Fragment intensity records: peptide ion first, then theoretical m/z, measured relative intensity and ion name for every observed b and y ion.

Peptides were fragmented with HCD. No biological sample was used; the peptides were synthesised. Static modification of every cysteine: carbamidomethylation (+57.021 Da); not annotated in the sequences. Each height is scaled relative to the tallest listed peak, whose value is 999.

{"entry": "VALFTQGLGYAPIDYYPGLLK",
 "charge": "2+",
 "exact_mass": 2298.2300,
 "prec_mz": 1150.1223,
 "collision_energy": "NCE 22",
 "mz": [147.1128, 171.1128, 260.1969, 284.1969, 373.2809, 430.3024, 431.2653, 527.3552, 532.3130, 625.3450, 660.3715, 690.4185, 717.3930, 820.4401, 830.4771, 853.4818, 884.4694, 887.4985, 934.9933, 968.5088, 1008.5275, 1050.5619, 1065.0695, 1081.5928, 1121.5990, 1178.6456, 1249.6827, 1331.7358, 1412.7460, 1446.7627, 1469.7675, 1582.8516, 1609.8260, 1639.8730, 1767.9316, 1772.8894, 1868.9792],
 "rel": [49, 15, 108, 111, 19, 31, 74, 942, 93, 18, 246, 215, 209, 11, 440, 100, 67, 210, 91, 128, 126, 439, 87, 19, 522, 999, 740, 38, 233, 19, 667, 92, 49, 228, 47, 97, 37],
 "label": ["y1", "b2", "y2", "b3", "y3", "y4", "b4", "y5", "b5", "y11²⁺", "b6", "y6", "b7", "y15²⁺", "b8", "y7", "y16²⁺", "b9", "y17²⁺", "y8", "y18²⁺", "b10", "y19²⁺", "y9", "b11", "y10", "y11", "b13", "y12", "b14", "y13", "y14", "b15", "y15", "y16", "b16", "y17"]}

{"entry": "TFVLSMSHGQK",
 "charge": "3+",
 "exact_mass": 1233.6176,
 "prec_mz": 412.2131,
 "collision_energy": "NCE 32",
 "mz": [147.1128, 235.1295, 249.1234, 275.1714, 278.6455, 332.1928, 344.1658, 348.1918, 387.6818, 444.2238, 469.2518, 493.7580, 556.2838, 687.3243, 774.3563, 887.4404],
 "rel": [159, 17, 421, 28, 32, 211, 47, 31, 165, 169, 187, 55, 331, 243, 999, 270],
 "label": ["y1", "y4²⁺", "b2", "y2", "y5²⁺", "y3", "y6²⁺", "b3", "y7²⁺", "y8²⁺", "y4", "y9²⁺", "y5", "y6", "y7", "y8"]}

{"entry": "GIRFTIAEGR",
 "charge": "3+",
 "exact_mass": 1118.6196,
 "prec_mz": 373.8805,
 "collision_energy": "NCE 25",
 "mz": [171.1128, 175.1190, 216.6137, 232.1404, 273.1557, 288.1686, 327.2139, 344.7107, 361.1830, 432.2201, 474.2823, 475.2643, 531.8063, 545.3042, 575.3300, 688.4141, 759.4512, 793.4203],
 "rel": [9, 43, 55, 291, 12, 52, 45, 5, 353, 999, 30, 78, 3, 94, 463, 122, 20, 2],
 "label": ["b2", "y1", "y4²⁺", "y2", "y5²⁺", "b5²⁺", "b3", "b6²⁺", "y3", "y4", "b4", "y8²⁺", "y9²⁺", "y5", "b5", "b6", "b7", "y7"]}

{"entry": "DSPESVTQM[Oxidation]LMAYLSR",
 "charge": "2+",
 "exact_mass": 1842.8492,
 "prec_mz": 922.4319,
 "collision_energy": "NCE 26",
 "mz": [175.1190, 262.1510, 375.2350, 429.1616, 538.2984, 609.3355, 740.3760, 821.4024, 853.4600, 1000.4954, 1128.5540, 1229.6017, 1328.6702, 1415.7021],
 "rel": [101, 172, 317, 82, 186, 244, 263, 999, 183, 230, 186, 490, 85, 171],
 "label": ["y1", "y2", "y3", "b4", "y4", "y5", "y6", "y14²⁺", "y7", "y8", "y9", "y10", "y11", "y12"]}

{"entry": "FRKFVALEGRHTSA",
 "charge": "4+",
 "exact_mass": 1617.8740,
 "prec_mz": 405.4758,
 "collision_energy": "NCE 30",
 "mz": [177.0870, 278.1347, 290.1737, 304.1768, 314.6617, 339.7079, 350.2028, 375.2265, 402.2365, 431.7685, 432.2718, 435.7250, 447.9228, 471.2436, 481.6053, 496.2898, 520.7778, 579.3401, 602.8511, 628.3162, 671.3806, 678.4086, 749.4457, 757.3588, 870.4428],
 "rel": [658, 136, 592, 179, 232, 464, 110, 317, 156, 203, 999, 473, 965, 922, 148, 199, 218, 530, 643, 468, 333, 192, 201, 570, 194],
 "label": ["y2", "y3", "b4²⁺", "b2", "y6²⁺", "b5²⁺", "b9³⁺", "b6²⁺", "b10³⁺", "b7²⁺", "b3", "y8²⁺", "b11³⁺", "y9²⁺", "b12³⁺", "b8²⁺", "y10²⁺", "b4", "b10²⁺", "y6", "b11²⁺", "b5", "b6", "y7", "y8"]}